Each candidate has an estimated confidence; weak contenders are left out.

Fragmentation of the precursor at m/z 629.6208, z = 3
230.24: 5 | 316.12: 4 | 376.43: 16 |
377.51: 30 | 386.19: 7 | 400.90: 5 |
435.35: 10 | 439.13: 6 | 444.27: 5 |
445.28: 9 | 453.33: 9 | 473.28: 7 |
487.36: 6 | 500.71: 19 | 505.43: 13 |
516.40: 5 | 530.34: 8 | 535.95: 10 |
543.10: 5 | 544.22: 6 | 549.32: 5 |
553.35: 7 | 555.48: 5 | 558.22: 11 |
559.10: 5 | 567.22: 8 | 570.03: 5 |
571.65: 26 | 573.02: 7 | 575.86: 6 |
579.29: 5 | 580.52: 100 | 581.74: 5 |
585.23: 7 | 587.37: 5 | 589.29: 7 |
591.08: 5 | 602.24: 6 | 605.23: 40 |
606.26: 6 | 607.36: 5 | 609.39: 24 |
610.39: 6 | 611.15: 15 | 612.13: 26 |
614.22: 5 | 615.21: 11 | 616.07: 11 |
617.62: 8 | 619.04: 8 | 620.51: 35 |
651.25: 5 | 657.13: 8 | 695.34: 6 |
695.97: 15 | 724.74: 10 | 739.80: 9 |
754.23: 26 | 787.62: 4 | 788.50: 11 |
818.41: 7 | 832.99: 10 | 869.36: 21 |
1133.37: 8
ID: (tmt)-QM(ox)PSESLDPAFS(ph)PR (99%)
Chemical formula: C75[13C]4H125N19[15N]O29PS; Calculated monoisotopic mass: 1885.8484 Da; Cleavages seen: 8 of 13; Neutral mass: 1885.841 Da; Order taken from the database: Q1-M2, S4-E5, A10-F11, S12-R14
Explained peaks: y(3) (439.13), y(6) (754.23), y(6)^2 (377.51), y(7) (869.36), y(7)^2 (435.35), b(2) (505.43), b(3) (602.24), b(5) (818.41), b(6)^2 (453.33), b(8) (1133.37), b(8)^2 (567.22), b(9)^2 (616.07), b(11)^2 (724.74), y(7)-H3PO4^2 (386.19), b(2)-H2O (487.36), b(3)-NH3 (585.23), b(7)-H2O^2 (500.71), b(8)-H2O^2 (558.22)

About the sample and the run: Sample organism: Homo sapiens. Experimental condition: strain: HEK293T; material: cells; extract: phosphopeptide enrichment (Fe-NTA); fraction: 4. Proteolysis was carried out with trypsin. MS2 spectra: CID, acquired on Orbitrap Fusion Lumos. MS2 resolution: low (0.5 m/z tolerance).